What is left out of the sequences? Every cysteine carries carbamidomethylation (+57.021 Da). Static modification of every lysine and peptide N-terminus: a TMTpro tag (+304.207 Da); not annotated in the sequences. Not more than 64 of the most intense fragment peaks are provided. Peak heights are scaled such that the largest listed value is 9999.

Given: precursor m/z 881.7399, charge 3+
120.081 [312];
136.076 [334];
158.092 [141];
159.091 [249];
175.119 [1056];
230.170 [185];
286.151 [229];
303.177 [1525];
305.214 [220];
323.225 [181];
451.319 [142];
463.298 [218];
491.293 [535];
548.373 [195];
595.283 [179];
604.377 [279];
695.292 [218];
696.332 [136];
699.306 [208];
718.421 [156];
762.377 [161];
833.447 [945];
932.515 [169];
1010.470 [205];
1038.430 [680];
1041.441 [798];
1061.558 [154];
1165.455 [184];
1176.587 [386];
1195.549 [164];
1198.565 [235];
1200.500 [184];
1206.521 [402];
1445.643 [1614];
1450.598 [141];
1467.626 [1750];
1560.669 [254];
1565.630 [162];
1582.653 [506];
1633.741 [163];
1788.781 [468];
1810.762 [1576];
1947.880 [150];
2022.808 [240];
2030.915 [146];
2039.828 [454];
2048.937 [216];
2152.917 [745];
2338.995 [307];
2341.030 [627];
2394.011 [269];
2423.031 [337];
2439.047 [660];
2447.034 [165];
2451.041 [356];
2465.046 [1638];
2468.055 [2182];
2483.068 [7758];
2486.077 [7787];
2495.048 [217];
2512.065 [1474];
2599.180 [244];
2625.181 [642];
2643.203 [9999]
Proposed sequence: WINDVEDSYGQQWTYEQR, carrying a sodium ion in place of a proton (+21.982 Da) at an undetermined site
Probability: 0.90
Protein: Sodium/potassium-transporting ATPase subunit alpha-1 (Atp1a1, P06685); Residues: 894-911; Taxon: Rattus norvegicus; Measured neutral mass: 2642.198 Da
Fragment assignments: 136.08 = Y immonium; 158.09 = y(1)-NH3; 159.09 = W immonium; 175.12 = y(1); 286.15 = y(2)-NH3; 303.18 = y(2); 305.21 = cleaved tag; 463.30 = a(1); 491.29 = b(1); 595.28 = y(4); 604.38 = b(2); 696.33 = y(5); 718.42 = b(3); 833.45 = b(4); 932.52 = b(5); 1010.47 = y(7); 1061.56 = b(6); 1195.55 = y(9); 1198.57 = b(7); 1445.64 = y(11); 1565.63 = y(12)-NH3; 1582.65 = y(12); 1633.74 = b(11); 1810.76 = y(14); 1947.88 = b(13); 2022.81 = y(16)-NH3; 2030.92 = b(14)-H2O; 2039.83 = y(16); 2048.94 = b(14); 2152.92 = y(17); 2341.03 = b(16); 2643.20 = prec

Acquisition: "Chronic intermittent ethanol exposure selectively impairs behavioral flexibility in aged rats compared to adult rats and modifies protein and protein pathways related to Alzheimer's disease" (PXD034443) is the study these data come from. Sampled organism(s): Rattus norvegicus. Recorded for this sample: material: hippocampus; time: aged (70 weeks old at start); tmt mix: ethanol gavage and water gavage rats; fraction: 19. Peptides were generated by digestion with trypsin. MS instrument: Q Exactive HF.